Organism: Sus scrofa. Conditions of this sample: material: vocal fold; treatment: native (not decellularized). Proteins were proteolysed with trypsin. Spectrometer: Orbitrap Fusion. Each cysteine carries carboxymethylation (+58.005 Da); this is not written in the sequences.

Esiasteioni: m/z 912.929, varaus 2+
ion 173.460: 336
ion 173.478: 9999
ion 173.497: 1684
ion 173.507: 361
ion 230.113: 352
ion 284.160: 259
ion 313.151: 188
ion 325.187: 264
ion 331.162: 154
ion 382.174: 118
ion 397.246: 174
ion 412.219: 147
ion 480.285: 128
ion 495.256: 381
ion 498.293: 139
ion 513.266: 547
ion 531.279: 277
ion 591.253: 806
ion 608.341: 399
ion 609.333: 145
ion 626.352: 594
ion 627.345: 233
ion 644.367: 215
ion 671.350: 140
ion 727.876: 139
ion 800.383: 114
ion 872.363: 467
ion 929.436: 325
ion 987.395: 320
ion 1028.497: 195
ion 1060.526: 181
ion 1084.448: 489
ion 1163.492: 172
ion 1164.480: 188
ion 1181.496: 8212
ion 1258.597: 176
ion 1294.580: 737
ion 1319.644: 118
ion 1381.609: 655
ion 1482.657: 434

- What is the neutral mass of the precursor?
  The expression (m/z − 1.00728) × 2 evaluates to 1823.843 Da.

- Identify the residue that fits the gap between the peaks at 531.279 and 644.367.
  Spacing 113.088 -> leucine or isoleucine (L/I), residue mass 113.084.

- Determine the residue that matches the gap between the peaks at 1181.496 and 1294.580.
  The spacing of 113.084 matches leucine or isoleucine (L/I), whose residue mass is 113.084.

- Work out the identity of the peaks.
  y6	872.363
y7 +D	987.395
y8 +P	1084.448
y9 +P	1181.496
y9^2	591.253
y10 +L	1294.580
y11 +S	1381.609
y12 +T	1482.657
b5	531.279
b6 +L	644.367
y9-H2O	1163.492
y9-NH3	1164.480
b3-H2O	325.187
b5-H2O	513.266
b6-H2O	626.352
b6-NH3	627.345
int. TQ	230.113
int. TQT-H2O	313.151
int. TQT	331.162

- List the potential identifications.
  {"ITQTSLPPDMYECLR": "near certain"}